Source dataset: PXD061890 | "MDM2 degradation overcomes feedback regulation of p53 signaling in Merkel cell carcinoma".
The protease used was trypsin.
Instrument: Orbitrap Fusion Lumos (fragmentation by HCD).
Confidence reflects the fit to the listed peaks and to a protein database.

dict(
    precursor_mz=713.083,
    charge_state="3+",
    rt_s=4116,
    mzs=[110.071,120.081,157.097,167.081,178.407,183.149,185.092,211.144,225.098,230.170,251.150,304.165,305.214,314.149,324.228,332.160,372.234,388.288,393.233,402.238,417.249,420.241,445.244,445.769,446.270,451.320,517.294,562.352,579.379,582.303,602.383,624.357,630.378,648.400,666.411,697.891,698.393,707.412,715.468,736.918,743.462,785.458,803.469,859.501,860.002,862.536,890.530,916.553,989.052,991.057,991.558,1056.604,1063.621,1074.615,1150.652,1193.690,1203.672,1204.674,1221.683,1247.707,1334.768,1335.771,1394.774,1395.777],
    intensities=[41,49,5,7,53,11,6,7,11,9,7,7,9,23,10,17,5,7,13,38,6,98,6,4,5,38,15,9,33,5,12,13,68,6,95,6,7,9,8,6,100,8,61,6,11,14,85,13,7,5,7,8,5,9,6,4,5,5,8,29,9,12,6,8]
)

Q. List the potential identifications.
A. (+304.21)-DPILFPSFIHSQK(+304.21), high

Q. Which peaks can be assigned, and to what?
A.
mz,ion
110.071,imm H
120.081,imm F
157.097,internal PS-CO
167.081,internal PS-H2O
183.149,internal PI-CO
185.092,internal PS
211.144,internal PI
225.098,internal HS
251.150,internal IH
305.214,tag ion
314.149,internal FPS-H2O
324.228,internal PIL
332.160,internal FPS
393.233,y4-H2O 2+
402.238,y4 2+
420.241,b1
445.244,internal LFPS
451.320,y1
517.294,b2
562.352,y2-NH3
579.379,y2
582.303,internal PSFIH
602.383,a3
624.357,y8 2+
630.378,b3
648.400,y3-H2O
666.411,y3
697.891,y9 2+
698.393,y9 2+ M+1
707.412,precursor-NH3 3+
715.468,a4
743.462,b4
785.458,y4-H2O
803.469,y4
859.501,y12 2+
860.002,y12 2+ M+1
862.536,a5
890.530,b5
916.553,y5
1056.604,b7-H2O
1063.621,y6
1074.615,b7
1150.652,y7
1193.690,a8
1203.672,b8-H2O
1204.674,b8-H2O M+1
1221.683,b8
1247.707,y8
1334.768,b9
1335.771,b9 M+1
1394.774,y9
1395.777,y9 M+1

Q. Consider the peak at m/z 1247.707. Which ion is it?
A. You are looking at y8 at m/z 1247.707, which corresponds to the last 8 residues (PSFIHSQK), charge 1+.

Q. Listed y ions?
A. y1, y2, y3, y4, y5, y6, y7, y8, y9 and y12.

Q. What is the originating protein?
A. Catalase (CAT, P04040), residues 157 to 169.

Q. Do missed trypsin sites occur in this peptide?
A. Missed cleavages: none.